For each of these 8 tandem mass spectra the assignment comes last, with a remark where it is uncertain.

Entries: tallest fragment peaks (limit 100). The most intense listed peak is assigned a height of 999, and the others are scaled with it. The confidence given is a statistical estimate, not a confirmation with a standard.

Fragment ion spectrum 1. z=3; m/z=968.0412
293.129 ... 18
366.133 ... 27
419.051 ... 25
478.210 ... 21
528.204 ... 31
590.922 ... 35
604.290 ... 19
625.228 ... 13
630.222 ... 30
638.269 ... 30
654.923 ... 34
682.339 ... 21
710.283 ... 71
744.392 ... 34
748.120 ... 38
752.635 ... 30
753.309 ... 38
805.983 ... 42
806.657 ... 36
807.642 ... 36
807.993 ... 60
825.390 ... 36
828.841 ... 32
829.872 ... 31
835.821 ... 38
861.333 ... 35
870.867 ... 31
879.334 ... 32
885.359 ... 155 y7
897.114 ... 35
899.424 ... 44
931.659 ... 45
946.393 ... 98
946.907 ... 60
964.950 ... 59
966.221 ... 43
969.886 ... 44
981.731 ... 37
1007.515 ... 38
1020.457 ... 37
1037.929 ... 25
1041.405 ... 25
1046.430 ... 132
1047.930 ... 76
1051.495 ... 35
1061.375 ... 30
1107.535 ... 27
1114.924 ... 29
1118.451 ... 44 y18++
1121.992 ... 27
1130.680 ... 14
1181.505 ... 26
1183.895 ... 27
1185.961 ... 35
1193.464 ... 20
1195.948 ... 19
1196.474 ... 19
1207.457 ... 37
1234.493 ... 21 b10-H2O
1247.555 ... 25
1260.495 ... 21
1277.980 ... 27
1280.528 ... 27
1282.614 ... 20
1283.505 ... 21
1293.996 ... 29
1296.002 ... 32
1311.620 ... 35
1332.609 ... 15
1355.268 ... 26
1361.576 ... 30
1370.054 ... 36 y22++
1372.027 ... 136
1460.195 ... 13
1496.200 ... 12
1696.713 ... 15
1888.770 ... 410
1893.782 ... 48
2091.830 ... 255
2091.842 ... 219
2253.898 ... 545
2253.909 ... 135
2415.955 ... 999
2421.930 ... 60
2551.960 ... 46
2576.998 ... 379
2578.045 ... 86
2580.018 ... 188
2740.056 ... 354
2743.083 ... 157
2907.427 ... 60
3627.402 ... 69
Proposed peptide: YEVC[+57.0215]DIPQC[+57.0215]SEVEC[+57.0215]M[+15.9949]TC[+57.0215]NGESYR
Probability: 35%
Lower-ranked matches: anything else (confidence 65%)

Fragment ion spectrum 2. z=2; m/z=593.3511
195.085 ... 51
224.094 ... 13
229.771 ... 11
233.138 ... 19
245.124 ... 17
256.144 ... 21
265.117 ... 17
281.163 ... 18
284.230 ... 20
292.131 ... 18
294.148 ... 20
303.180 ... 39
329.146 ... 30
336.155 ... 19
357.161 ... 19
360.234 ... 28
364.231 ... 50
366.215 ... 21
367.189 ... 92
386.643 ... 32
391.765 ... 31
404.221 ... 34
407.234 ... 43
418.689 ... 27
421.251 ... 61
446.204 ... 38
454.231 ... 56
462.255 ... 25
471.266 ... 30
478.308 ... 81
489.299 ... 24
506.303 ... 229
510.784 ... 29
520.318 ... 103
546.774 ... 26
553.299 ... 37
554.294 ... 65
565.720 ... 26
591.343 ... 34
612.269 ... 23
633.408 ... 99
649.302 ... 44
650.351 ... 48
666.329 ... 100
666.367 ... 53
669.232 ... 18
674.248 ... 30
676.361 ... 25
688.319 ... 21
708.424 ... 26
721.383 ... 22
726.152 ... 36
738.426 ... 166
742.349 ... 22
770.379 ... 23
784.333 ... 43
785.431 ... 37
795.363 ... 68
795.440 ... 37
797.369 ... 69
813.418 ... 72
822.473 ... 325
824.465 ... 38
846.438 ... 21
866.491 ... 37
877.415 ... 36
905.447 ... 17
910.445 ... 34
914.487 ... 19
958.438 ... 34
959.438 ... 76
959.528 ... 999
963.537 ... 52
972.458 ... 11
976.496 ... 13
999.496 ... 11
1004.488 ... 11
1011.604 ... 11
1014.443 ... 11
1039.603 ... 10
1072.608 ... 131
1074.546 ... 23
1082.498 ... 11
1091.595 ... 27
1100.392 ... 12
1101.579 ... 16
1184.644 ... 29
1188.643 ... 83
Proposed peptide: no reliable match

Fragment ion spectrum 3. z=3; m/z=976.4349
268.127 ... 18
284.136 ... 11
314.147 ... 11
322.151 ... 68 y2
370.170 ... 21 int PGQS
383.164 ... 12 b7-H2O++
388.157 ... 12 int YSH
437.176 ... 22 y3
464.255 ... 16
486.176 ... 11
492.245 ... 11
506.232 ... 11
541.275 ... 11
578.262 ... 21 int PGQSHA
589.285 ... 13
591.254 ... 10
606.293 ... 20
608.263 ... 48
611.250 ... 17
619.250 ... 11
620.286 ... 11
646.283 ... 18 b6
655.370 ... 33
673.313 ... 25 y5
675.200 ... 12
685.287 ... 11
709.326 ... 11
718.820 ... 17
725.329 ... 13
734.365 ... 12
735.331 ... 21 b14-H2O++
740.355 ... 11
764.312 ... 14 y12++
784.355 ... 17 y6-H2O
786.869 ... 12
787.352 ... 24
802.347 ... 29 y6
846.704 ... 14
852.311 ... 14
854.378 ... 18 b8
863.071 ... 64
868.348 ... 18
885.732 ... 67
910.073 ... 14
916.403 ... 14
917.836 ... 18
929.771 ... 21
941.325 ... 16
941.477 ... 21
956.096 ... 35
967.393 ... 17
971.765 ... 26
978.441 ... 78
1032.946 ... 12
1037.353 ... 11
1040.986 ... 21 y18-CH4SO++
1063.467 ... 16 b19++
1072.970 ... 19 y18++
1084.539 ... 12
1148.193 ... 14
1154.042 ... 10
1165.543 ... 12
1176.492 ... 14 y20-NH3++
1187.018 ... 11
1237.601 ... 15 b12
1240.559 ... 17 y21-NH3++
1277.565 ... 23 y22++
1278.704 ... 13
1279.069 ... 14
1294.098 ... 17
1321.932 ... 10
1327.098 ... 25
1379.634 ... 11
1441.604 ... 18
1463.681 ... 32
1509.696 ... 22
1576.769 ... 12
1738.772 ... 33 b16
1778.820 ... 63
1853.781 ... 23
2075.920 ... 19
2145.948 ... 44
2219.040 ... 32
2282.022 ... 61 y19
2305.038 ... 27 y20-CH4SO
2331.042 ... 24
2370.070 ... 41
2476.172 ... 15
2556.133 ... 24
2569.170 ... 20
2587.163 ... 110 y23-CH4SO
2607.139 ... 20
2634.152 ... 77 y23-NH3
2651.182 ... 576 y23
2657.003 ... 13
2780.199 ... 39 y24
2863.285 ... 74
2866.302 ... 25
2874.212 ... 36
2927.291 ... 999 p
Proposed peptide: FEPGQSHAGVVQYSHNQMQEHVDM[+15.9949]R
Probability: 99%
Lower-ranked matches: none
Modified residues: oxidation on M24
Precursor error: -1.6 ppm
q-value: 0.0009
Taxon: Mus musculus

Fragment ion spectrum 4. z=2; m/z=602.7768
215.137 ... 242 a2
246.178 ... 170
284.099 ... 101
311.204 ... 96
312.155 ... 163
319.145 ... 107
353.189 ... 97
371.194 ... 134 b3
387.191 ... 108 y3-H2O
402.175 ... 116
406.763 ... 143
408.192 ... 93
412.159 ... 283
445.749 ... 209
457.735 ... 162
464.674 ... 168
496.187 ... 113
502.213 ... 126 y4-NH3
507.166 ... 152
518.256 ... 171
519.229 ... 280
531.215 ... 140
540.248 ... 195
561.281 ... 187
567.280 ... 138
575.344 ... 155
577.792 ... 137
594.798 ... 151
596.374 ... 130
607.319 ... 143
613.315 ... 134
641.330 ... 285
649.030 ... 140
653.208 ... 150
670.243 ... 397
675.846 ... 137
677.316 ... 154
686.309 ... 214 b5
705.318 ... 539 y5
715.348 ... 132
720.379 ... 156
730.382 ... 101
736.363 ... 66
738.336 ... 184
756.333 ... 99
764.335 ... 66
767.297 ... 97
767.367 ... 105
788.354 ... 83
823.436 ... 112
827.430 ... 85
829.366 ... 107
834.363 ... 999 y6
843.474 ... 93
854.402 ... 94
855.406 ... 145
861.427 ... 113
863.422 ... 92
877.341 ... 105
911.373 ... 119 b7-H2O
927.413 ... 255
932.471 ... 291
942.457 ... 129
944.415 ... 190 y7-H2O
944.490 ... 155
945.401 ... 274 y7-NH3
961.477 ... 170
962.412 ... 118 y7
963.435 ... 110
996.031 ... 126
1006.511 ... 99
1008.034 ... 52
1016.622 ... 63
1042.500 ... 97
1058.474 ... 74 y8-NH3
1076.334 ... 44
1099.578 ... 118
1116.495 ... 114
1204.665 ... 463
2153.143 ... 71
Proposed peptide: ELQEWNEEK
Probability: 80%
Lower-ranked matches: anything else (confidence 20%)

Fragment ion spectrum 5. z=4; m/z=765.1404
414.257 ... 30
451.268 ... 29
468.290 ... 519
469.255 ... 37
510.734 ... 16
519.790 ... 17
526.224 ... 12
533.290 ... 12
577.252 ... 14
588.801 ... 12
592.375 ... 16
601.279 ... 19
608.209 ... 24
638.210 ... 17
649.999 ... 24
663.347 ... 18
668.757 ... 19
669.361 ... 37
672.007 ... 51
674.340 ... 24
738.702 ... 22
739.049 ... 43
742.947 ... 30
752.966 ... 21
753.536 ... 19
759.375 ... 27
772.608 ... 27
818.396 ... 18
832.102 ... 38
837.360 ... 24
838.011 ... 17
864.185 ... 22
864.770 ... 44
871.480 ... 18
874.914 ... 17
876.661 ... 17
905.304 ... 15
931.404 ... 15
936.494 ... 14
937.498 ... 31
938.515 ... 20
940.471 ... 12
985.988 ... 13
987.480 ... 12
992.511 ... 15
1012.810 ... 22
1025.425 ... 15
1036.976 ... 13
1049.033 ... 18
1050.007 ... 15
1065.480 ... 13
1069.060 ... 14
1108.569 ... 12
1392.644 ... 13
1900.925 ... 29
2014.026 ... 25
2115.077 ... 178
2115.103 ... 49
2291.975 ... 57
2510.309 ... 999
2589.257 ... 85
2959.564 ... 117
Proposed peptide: unknown

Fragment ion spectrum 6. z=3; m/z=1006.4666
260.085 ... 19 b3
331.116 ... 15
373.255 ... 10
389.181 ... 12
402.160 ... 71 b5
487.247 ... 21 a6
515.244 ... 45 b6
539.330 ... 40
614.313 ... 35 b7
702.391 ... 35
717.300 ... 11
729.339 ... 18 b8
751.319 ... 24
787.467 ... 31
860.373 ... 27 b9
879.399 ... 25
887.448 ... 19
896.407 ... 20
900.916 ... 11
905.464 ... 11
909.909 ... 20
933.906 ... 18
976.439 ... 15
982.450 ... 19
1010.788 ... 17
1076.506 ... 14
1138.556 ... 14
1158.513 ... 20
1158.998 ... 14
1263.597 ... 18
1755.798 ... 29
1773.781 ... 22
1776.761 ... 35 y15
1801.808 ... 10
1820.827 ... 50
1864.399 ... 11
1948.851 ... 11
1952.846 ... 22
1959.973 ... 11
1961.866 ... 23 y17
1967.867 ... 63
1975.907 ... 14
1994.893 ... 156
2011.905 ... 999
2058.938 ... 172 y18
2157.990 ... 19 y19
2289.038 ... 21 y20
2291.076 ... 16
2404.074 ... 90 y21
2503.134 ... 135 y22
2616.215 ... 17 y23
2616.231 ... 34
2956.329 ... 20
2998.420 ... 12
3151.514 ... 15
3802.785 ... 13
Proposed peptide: SGDAAIVDMVPGKPM[+15.9949]C[+57.0215]VESFSDYSP[+15.9949]LGR
Probability: 30%
Lower-ranked matches: SGDAAIVDMVPGKP[+15.9949]M[+15.9949]C[+57.0215]VESFSDYSPLGR (confidence 25%); SGDAAIVDMVP[+15.9949]GKPM[+15.9949]C[+57.0215]VESFSDYSPLGR (confidence 10%); anything else (confidence 35%)

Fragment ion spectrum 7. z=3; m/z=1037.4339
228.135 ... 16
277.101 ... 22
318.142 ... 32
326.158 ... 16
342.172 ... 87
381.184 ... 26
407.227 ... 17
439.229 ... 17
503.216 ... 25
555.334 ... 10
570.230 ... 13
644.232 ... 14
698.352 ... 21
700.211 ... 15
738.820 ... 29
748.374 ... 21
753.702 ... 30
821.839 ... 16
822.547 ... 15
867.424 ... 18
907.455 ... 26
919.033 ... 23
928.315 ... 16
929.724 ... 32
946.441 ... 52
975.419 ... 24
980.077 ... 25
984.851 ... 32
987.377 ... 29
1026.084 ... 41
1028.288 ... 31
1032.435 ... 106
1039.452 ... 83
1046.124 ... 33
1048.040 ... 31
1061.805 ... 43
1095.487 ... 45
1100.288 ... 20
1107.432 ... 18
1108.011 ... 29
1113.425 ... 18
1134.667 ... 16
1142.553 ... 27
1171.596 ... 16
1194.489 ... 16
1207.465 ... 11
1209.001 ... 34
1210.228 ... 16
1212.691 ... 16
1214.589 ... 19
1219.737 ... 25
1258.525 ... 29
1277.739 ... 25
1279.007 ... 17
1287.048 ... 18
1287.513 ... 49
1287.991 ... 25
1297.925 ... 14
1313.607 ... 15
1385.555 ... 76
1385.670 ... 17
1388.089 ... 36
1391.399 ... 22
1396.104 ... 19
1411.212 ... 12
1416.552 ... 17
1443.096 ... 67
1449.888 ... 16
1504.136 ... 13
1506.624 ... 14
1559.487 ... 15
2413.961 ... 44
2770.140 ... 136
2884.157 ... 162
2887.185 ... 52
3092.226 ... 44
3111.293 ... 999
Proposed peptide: no reliable match

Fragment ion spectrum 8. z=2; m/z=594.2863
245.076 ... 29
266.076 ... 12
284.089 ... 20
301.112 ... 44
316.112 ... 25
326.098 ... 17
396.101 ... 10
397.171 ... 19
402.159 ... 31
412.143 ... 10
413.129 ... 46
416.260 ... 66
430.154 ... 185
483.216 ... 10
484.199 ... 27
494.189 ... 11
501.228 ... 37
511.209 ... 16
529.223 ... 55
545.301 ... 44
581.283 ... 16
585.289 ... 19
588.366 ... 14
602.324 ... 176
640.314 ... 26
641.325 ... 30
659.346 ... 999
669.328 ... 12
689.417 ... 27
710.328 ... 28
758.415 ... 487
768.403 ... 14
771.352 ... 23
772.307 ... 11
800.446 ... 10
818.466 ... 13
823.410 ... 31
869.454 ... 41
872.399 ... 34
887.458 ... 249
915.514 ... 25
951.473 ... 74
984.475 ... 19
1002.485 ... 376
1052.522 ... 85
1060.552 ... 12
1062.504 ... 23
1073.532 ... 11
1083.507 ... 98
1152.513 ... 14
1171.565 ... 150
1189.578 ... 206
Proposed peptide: unknown

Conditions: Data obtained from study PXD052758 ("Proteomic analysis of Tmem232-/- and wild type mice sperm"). Origin (species): Mus musculus. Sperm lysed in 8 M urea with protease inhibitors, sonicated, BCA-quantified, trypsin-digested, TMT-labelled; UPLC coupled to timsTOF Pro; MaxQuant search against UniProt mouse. The digest was prepared with trypsin. The data come from timsTOF Pro. Fragments with a clear isotope pattern were recalculated as singly charged ions.